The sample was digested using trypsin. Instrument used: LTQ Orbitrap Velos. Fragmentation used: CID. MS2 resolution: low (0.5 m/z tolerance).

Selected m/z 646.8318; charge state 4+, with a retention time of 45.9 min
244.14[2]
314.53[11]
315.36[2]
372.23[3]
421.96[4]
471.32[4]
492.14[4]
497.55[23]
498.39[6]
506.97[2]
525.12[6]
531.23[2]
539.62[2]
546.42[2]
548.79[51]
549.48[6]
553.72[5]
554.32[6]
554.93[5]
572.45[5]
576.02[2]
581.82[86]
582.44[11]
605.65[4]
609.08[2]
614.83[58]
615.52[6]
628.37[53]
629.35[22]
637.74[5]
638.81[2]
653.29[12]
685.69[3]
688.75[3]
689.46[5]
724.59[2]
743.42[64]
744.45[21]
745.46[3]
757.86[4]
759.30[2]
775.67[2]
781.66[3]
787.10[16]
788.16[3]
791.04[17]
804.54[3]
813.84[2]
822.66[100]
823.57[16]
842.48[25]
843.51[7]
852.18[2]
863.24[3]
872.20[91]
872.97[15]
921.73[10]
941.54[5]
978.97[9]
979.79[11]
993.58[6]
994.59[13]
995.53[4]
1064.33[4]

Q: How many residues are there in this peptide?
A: Number of residues: 23.

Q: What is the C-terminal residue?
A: Arginine, written R.

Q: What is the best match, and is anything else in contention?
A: PEHM[Oxidation]PEDTKPVVPVAVVDPDQLR
How sure: 0.99
Close rivals: n/a

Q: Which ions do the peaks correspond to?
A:
  531.23 y(4)
  628.37 y(5)
  743.42 y(6)
  842.48 y(7)
  941.54 y(8)
  822.66 b(15)²⁺
  548.79 b(15)³⁺
  872.20 b(16)²⁺
  581.82 b(16)³⁺
  921.73 b(17)²⁺
  614.83 b(17)³⁺
  978.97 b(18)²⁺
  653.29 b(18)³⁺
  994.59 y(9)-H2O
  787.10 b(14)²⁺ or y(21)³⁺
  629.35 y(5) isotope
  744.45 y(6) isotope
  843.51 y(7) isotope